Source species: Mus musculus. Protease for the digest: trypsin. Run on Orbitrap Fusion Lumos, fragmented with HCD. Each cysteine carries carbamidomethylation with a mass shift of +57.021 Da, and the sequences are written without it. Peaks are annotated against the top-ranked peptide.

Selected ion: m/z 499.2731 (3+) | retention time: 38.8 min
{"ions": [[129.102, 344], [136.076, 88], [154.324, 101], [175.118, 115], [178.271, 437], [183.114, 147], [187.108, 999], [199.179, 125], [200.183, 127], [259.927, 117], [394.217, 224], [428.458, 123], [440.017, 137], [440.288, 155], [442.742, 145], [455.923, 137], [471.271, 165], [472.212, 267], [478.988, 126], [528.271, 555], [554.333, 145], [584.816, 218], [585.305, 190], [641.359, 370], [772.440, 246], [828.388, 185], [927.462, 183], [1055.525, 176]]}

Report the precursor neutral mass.
Computed: 1494.797 Da. Method: (m/z − 1.00728) × 3.

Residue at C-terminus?
R = arginine.

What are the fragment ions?
175.118 (y1), 472.212 (y3), 828.388 (y6), 927.462 (y7), 1055.525 (y8), 528.271 (y8^2), 584.816 (y9^2), 641.359 (y10^2), 187.108 (a2)

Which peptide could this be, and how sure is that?
  DVIIKVDQICHR - 0.99

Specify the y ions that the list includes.
y1, y3, y6, y7, y8, y9 and y10.

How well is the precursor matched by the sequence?
The mass error is -0.1 ppm, as the calculated m/z is 499.2732.

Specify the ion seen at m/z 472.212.
Ion y3 is the peak at m/z 472.212: the last 3 residues (CHR), charge 1+.

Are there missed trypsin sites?
Yes: after K5 (1 in all).